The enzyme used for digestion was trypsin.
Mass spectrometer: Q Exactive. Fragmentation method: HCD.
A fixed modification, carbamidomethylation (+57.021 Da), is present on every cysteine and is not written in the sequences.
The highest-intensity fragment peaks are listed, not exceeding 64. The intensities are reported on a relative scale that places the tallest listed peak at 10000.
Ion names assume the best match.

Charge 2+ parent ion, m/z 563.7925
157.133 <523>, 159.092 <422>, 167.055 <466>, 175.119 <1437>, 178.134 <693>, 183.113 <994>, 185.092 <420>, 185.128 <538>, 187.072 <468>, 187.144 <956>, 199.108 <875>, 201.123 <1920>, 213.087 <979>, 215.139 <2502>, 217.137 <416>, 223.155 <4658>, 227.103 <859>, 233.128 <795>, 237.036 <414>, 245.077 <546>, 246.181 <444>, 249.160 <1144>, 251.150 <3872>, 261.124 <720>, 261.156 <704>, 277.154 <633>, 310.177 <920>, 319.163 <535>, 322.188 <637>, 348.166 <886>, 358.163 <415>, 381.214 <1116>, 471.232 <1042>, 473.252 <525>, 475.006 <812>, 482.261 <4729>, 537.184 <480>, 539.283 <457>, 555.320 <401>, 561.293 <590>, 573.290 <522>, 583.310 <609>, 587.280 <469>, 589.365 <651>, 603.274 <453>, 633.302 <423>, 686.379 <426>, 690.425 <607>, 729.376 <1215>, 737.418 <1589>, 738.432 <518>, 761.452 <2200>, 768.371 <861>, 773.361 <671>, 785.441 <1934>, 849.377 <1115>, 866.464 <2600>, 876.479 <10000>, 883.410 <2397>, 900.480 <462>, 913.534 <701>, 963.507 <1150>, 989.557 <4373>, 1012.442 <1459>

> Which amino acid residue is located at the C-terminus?
Lysine, K.

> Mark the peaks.
310.18 [y2] | 381.21 [y3] | 737.42 [y7] | 866.46 [y8] | 963.51 [y9] | 482.26 [y9(2+)] | 261.12 [b2] | 473.25 [y9-H2O(2+)] | 233.13 [a2]

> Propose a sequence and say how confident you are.
  YPEGTVVAYK (0.99)

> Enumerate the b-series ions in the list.
b2.

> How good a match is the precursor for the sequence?
Since the calculated m/z is 563.7926, the error works out to -0.2 ppm.